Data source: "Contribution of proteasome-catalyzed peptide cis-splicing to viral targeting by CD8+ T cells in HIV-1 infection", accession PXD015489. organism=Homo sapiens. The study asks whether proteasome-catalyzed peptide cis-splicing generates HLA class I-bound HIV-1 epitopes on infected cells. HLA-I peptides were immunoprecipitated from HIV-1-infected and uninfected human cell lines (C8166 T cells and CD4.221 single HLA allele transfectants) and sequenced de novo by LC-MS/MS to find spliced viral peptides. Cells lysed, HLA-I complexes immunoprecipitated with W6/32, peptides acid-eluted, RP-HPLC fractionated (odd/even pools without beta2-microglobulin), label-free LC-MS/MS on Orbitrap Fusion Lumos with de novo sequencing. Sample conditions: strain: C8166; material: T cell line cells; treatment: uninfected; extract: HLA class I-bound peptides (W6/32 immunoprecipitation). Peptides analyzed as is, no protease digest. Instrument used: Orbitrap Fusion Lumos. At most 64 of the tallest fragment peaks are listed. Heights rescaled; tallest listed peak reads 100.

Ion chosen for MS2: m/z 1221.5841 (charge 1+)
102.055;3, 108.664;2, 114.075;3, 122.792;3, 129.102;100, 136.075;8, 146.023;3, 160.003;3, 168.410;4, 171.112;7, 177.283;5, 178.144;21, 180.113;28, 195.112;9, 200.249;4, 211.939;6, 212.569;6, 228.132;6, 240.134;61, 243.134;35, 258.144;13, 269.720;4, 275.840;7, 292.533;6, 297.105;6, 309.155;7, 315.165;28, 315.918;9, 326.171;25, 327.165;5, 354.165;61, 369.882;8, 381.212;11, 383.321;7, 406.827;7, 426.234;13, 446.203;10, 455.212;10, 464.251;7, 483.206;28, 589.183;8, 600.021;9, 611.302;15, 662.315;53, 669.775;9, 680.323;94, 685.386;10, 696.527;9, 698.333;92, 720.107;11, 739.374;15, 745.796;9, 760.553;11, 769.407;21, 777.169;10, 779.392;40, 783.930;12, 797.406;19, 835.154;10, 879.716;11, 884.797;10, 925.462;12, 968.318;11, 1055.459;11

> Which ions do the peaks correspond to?
y6 at 739.374 | b3 at 354.165 | b4 at 483.206 | b5 at 611.302 | b6 at 698.333 | b7 at 797.406 | b8 at 925.462 | b6-H2O at 680.323 | b7-H2O at 779.392 | a3 at 326.171 | a4 at 455.212 | a7 at 769.407 | internal SVQ at 315.165 | internal SVQM at 446.203 | E immonium at 102.055

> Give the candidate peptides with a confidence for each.
(-17.03)-QELEKSVQMF
Conf.: high
Other contenders: none

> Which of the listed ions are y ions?
y6.

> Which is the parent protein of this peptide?
Cullin-2 (CUL2, Q13617), residues 531 to 540.